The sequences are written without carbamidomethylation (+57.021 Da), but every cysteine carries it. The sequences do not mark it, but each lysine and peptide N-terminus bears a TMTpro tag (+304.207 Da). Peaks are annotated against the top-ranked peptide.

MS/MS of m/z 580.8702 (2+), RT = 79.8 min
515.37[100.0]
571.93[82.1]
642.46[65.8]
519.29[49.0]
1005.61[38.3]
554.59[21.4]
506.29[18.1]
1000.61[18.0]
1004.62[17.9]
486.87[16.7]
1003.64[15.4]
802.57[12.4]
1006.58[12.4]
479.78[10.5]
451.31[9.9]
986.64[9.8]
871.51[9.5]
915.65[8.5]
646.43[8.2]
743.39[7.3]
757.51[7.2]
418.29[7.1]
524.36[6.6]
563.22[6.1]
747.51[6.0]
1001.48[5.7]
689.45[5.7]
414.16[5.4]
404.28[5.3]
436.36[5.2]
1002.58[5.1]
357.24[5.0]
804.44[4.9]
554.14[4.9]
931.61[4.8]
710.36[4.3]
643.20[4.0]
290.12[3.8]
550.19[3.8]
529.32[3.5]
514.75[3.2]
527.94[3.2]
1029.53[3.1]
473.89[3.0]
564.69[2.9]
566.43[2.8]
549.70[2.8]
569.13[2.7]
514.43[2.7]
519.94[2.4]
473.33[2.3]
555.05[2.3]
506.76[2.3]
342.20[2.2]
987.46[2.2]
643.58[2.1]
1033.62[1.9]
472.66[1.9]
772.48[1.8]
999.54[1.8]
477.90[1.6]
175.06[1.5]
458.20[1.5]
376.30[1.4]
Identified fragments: 175.06: y1 +R; 529.32: y5; 642.46: y6 +L; 757.51: y7 +D; 404.28: b1 +V; 519.29: b2 +D; 689.45: b4 +LG; 802.57: b5 +I; 915.65: b6 +L; 986.64: b7 +A; 342.20: y3-NH3; 376.30: a1; 571.93: parent-H2O++; 987.46: b7 13C
Suggested sequence: VDLGILAR (0.99)
Mass error: +0.8 ppm
Matched intensity: 37%
Cleavages seen: 7 of 7
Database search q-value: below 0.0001
Protein match: Alpha-galactosidase (KY5_7146, A0A291QL16)
Precursor neutral mass: 1159.726 Da

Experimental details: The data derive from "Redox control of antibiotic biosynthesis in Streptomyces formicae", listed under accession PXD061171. Derived from Streptomyces formicae. The sample: material: whole-cell biomass; medium: SFM agar; time: 5 days growth. Protease for the digest: trypsin. Instrument used: Orbitrap Eclipse. Fragmentation used: CID. Low-resolution MS/MS; allow 0.5 m/z on fragment masses.